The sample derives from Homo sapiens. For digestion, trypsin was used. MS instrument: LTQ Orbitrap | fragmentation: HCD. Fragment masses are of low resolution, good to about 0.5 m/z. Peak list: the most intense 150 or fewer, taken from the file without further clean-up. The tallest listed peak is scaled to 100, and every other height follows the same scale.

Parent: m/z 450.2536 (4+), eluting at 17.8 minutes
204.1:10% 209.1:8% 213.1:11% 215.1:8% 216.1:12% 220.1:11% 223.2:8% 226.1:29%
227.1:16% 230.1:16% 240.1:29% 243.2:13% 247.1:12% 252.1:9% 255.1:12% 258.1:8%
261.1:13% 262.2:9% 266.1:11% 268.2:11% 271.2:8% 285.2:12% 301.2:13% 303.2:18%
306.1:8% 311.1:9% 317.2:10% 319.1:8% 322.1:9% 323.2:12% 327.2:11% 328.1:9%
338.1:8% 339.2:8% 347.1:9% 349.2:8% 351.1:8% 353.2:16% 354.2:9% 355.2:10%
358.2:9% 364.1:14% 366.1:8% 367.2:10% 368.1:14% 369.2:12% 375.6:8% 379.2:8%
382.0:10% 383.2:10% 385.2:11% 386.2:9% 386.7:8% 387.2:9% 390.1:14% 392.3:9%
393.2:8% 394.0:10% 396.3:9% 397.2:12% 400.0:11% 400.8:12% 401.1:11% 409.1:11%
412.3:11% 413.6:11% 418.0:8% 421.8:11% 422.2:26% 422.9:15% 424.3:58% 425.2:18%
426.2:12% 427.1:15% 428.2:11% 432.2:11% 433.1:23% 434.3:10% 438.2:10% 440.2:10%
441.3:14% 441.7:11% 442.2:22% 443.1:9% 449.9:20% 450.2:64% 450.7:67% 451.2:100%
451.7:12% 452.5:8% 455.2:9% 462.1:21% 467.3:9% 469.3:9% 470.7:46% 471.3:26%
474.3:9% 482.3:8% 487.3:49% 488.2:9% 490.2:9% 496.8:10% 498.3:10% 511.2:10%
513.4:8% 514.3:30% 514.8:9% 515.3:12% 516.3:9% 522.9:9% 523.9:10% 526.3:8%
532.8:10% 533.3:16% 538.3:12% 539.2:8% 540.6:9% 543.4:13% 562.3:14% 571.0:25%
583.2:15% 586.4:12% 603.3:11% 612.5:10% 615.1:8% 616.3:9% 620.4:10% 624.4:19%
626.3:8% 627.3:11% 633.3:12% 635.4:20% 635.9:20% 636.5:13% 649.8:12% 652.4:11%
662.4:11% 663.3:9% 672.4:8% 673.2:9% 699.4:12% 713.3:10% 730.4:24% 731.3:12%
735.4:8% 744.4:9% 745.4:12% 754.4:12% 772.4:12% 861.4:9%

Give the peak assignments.
y6 at 772.4; y8(2+) +PA at 470.7; y10(2+) +LS at 571.0; y11(2+) +E at 635.4; y11(3+) at 424.3; b3 +GQG at 243.2; b5 +SA at 401.1

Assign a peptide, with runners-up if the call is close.
GQGSAKELSPAALEKRR (prob. 99%)

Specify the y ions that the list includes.
y6, y8, y10 and y11.

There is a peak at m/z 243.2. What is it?
The ion at m/z 243.2 is b3, corresponding to the first 3 residues (GQG), charge 1+.

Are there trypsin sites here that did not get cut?
3 left uncut: after K6, K15 and R16.